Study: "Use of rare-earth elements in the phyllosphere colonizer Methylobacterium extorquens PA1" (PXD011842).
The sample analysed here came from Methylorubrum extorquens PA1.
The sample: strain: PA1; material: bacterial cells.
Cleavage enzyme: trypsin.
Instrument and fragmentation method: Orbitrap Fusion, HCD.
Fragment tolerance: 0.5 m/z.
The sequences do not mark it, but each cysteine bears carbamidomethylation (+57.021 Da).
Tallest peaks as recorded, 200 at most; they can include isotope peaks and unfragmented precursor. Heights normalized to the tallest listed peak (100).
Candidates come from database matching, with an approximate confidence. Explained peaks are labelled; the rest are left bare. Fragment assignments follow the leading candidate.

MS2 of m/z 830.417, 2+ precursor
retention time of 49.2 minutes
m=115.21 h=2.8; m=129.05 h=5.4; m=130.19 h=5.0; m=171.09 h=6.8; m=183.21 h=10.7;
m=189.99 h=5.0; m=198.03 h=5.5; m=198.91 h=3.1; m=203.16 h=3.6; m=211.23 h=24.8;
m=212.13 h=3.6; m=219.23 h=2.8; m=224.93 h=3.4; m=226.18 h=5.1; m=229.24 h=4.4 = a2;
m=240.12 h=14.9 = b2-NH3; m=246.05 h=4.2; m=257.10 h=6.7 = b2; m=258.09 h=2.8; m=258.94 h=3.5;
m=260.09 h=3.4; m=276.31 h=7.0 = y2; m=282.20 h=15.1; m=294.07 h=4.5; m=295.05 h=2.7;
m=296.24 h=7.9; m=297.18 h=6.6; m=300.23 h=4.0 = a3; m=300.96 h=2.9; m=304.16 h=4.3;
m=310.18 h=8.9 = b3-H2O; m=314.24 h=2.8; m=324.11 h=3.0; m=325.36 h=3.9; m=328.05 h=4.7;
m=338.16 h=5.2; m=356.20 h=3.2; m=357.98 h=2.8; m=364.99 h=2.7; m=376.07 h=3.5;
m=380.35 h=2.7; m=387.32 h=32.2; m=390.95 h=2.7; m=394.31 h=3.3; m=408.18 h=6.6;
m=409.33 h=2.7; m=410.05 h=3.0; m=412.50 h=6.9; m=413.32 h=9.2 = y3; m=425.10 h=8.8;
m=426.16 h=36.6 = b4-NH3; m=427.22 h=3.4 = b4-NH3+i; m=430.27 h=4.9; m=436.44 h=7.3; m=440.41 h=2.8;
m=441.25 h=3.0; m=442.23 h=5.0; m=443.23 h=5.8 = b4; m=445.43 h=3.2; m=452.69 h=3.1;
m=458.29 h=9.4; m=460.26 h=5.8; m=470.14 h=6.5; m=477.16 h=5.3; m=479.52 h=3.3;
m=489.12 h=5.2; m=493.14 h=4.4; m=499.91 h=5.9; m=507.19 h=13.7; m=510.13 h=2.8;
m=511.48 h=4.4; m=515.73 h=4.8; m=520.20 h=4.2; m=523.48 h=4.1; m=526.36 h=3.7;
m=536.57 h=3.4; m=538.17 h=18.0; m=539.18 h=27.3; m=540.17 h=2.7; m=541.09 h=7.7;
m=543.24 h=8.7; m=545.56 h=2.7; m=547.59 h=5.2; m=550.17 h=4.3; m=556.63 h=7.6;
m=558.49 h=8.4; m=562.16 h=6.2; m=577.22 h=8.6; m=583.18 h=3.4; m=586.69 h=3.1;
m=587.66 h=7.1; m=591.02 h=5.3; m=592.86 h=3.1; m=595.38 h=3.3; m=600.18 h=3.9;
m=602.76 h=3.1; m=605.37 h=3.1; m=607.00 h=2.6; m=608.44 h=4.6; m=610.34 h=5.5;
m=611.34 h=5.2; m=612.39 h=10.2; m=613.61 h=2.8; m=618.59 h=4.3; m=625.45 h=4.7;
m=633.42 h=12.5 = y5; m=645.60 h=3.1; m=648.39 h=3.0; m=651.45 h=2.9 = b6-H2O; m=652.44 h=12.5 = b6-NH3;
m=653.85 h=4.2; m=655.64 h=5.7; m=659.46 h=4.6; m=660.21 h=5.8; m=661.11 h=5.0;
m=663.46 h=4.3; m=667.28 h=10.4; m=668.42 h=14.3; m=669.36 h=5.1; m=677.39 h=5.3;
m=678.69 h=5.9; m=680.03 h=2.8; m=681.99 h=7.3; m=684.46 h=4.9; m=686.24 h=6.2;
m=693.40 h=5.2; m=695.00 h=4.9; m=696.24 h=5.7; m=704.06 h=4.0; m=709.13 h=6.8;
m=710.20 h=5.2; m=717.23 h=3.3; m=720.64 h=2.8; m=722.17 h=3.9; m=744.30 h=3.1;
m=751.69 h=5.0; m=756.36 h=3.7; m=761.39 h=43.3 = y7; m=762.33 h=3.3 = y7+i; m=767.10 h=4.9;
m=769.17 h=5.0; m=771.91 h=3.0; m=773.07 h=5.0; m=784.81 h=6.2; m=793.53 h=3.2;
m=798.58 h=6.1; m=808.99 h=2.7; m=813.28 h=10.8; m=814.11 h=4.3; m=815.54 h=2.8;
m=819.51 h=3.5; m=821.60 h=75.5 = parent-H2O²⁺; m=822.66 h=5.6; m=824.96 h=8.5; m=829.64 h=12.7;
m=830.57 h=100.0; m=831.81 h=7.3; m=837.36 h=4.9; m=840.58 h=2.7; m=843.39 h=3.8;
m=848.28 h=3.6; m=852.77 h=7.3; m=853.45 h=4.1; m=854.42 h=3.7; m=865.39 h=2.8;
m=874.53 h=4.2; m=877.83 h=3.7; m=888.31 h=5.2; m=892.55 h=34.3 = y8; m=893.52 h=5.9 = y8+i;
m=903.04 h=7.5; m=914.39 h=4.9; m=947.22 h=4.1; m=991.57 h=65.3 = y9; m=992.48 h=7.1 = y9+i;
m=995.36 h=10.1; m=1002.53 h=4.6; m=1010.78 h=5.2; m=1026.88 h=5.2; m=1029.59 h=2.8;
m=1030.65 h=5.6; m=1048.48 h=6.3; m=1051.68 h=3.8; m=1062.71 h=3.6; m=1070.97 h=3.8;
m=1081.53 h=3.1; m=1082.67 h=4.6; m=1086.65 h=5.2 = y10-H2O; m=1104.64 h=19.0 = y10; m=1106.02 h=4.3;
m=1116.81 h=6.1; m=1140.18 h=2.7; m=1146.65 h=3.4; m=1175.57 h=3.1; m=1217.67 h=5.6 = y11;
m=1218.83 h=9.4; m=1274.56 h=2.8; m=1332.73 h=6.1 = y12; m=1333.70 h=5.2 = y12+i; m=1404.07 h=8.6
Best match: QQADLIVMGAYGHTR (very high, 99%)
Chemical formula: C71H114N22O22S | Monoisotopic mass: 1658.8199 Da | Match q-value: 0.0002 | Neutral mass: 1658.819 Da